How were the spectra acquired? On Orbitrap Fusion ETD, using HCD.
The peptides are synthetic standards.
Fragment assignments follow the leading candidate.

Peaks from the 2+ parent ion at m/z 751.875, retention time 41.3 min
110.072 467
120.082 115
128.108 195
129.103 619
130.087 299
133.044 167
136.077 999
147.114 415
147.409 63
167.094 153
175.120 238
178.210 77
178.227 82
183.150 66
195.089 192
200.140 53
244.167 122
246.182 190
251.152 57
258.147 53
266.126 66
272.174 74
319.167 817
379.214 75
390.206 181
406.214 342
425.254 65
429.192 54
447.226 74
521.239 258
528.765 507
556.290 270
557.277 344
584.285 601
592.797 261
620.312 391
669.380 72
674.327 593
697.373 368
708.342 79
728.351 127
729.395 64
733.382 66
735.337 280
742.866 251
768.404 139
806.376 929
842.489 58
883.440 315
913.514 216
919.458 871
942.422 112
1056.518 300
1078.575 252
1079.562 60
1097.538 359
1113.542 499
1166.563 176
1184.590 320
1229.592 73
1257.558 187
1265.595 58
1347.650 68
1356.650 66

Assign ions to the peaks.
136.077 Imm-Y
806.376 y7
919.458 y8
319.167 b2
129.103 y1-H2O
584.285 b5
674.327 y12 2+
528.765 y9 2+
1113.542 y10
110.072 Imm-H
147.114 y1
620.312 y5
697.373 b6
1097.538 b10
557.277 y10 2+
406.214 y3
1184.590 y11
883.440 b8
1056.518 y9
130.087 y1-NH3
735.337 y6
556.290 a5
592.797 y11 2+
521.239 y4
742.866 parent-H2O 2+
128.108 a1
195.089 internal-GH
246.182 y2
1257.558 b11
390.206 b3
1166.563 y11-H2O
133.044 Imm-C(cam)
167.094 internal-GH-CO
768.404 b7
379.214 internal-AGHL
447.226 b4
669.380 a6
1347.650 y12
1356.650 b12
266.126 internal-AGH
251.152 internal-HL
429.192 internal-YAGH

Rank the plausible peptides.
(+42.01)-IYAGHLADVDC(+57.02)VK
Est. probability: 85%